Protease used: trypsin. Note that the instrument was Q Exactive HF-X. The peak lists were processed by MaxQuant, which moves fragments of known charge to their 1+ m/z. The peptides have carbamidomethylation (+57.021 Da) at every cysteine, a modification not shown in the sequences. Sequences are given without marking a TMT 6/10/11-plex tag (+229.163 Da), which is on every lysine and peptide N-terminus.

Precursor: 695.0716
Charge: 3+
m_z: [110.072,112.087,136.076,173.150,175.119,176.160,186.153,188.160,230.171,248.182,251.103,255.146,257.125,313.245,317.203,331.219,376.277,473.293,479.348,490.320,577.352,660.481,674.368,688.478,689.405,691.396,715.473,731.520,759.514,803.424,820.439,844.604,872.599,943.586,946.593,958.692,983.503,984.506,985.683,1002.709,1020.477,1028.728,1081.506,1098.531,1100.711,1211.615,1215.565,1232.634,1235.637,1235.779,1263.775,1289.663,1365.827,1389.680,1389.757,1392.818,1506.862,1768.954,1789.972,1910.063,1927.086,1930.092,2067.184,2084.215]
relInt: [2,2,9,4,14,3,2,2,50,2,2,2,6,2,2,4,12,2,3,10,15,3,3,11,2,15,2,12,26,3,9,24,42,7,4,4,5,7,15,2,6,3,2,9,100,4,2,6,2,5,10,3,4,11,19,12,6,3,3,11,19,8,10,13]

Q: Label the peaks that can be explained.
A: y1 (376.277), y2 (490.320), y3 (577.352), y4 (691.396), y5 (820.439), y6 (983.503), y7 (1098.531), y8 (1211.615), b1 (331.219), b2 (688.478), b3 (759.514), b4 (872.599), b5 (985.683), b6 (1100.711), b7 (1263.775), b8 (1392.818), b9 (1506.862), y2-NH3 (473.293), y4-NH3 (674.368), y7-NH3 (1081.506), a2 (660.481), a3 (731.520), a4 (844.604), a7 (1235.779), imm(Y) (136.076), intact tag (230.171)

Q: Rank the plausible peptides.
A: TKALIDYENSNK (very high, 99%)

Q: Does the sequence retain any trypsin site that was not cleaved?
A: 1 (after K2).